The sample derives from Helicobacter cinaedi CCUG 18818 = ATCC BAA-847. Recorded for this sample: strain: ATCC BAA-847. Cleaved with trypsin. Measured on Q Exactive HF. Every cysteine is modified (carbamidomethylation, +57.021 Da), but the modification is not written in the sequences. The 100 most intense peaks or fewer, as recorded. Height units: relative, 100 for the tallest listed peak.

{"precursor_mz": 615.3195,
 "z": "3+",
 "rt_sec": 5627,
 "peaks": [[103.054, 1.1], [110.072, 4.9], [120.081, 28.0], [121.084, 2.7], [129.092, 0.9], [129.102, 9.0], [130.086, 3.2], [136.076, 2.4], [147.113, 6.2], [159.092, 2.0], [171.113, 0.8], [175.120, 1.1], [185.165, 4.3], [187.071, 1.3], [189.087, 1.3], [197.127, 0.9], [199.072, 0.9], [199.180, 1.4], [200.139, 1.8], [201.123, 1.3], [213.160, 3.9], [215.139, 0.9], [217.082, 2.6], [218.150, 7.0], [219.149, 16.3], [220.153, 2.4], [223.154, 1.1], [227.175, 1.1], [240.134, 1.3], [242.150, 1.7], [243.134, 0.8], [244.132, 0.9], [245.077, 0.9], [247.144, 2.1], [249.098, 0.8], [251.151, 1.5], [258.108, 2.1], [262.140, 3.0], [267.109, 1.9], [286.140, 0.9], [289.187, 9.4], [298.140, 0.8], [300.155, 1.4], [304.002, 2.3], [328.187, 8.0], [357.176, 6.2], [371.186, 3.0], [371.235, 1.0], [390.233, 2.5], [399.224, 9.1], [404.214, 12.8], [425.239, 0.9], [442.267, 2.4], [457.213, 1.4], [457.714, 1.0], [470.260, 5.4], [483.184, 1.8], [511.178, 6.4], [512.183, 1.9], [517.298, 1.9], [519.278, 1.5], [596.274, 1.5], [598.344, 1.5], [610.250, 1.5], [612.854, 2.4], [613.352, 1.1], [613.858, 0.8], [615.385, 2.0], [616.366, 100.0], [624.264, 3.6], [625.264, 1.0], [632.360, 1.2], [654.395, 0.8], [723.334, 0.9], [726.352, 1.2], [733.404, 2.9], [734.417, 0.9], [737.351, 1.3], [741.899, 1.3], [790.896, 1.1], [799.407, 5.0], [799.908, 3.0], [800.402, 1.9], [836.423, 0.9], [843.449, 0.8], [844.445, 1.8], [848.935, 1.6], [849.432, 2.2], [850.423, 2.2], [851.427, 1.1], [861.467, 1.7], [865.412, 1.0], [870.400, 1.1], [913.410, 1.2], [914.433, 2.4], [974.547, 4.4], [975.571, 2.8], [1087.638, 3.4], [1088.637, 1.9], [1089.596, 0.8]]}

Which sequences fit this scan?
FVDEEHILQTLEKDK (confidence 99%)

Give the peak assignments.
120.081	Imm-F
219.149	a2+
129.102	y1-H2O+
511.178	internal DEEH
147.113	y1+
799.407	y13++
110.072	Imm-H
974.547	y8+
1087.638	y9+
130.086	y1-NH3+
799.908	y13++ isotope
262.140	y2+
733.404	y6+
121.084	Imm-F isotope
390.233	y3+
612.854	y10++
220.153	a2+ isotope
849.432	b14++
247.144	b2+
800.402	y13++ 2nd isotope
512.183	internal DEEH isotope
1088.637	y9+ isotope
844.445	y7-NH3+
861.467	y7+
848.935	y14++
519.278	y4+
741.899	y12++
632.360	y5+
613.352	y10++ isotope
870.400	b7+
790.896	y13-NH3++
244.132	y2-H2O+
843.449	y7-H2O+
613.858	y10++ 2nd isotope

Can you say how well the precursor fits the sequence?
The calculated value is m/z 615.3194, and the resulting error is +0.2 ppm.

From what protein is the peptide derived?
Lipid A biosynthesis lauroyl acyltransferase (HCCG_00903, A0ABN0B9S5), residues 101 to 115; it is shared, with other genes numbering 1.